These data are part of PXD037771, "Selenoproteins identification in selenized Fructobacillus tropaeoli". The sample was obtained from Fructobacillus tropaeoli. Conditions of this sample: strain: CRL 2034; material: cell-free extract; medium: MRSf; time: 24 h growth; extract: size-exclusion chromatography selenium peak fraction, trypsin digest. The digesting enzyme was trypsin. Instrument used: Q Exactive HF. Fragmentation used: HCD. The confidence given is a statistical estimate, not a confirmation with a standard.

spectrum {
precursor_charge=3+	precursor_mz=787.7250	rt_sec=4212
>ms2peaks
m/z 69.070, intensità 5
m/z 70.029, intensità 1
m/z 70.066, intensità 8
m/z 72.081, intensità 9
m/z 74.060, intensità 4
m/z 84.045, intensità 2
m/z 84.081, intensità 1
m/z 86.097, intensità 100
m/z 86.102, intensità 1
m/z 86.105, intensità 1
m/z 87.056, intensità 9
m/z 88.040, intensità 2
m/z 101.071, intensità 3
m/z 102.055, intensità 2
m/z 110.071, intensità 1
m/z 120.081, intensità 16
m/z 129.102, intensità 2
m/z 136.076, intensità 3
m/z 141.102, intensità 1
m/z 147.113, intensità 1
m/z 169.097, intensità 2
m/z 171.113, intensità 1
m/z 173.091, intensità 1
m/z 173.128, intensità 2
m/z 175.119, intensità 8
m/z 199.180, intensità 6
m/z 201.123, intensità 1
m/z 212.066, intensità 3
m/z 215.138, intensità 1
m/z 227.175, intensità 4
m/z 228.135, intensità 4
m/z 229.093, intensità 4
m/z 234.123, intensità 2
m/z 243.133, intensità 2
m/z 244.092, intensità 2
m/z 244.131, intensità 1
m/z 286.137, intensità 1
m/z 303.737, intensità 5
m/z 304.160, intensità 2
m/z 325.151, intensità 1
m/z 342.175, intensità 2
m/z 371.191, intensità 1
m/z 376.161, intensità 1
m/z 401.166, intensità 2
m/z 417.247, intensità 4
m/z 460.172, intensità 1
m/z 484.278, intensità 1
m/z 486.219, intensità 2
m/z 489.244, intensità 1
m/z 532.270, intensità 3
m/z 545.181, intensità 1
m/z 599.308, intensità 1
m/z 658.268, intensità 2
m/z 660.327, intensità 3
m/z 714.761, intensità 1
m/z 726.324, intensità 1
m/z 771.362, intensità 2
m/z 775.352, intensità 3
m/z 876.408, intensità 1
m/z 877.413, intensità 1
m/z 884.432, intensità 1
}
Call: IGDDQELLIINNFTDQDLER
Probability correct: 0.99
Mods: none | Calculated mass: 2360.1496 Da | Precursor mass error: +1.5 ppm | Matched intensity: 77% | Backbone bonds with an ion: 13 of 19 | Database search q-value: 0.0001 | Protein: Glycosidase/amylase (Phosphorylase) (AmyA) (R53137_KAKDMLNK_00062, A0ABM9MM77) | Protein positions: 507-526 | Stretches of unproven order: I1-G2, Q5-E6, I9-F13
Peak identities: 175.119 is y(1), 304.160 is y(2), 417.247 is y(3), 532.270 is y(4), 660.327 is y(5), 775.352 is y(6), 876.408 is y(7), 171.113 is b(2), 286.137 is b(3), 401.166 is b(4), 658.268 is b(6), 771.362 is b(7), 884.432 is b(8), 199.180 is int LL-28, 215.138 is int EL-28, 227.175 is int LL, 228.135 is int IN, 229.093 is int NN, 243.133 is int EL, 244.092 is int DQ, 342.175 is int INN, 371.191 is int QEL, 376.161 is int NNF, 484.278 is int QELL, 486.219 is int DQEL, 489.244 is int INNF, 74.060 is immonium T, 84.045 is immonium E-18, 86.097 is immonium L/I, 87.056 is immonium N, 88.040 is immonium D, 101.071 is immonium Q, 102.055 is immonium E, 120.081 is immonium F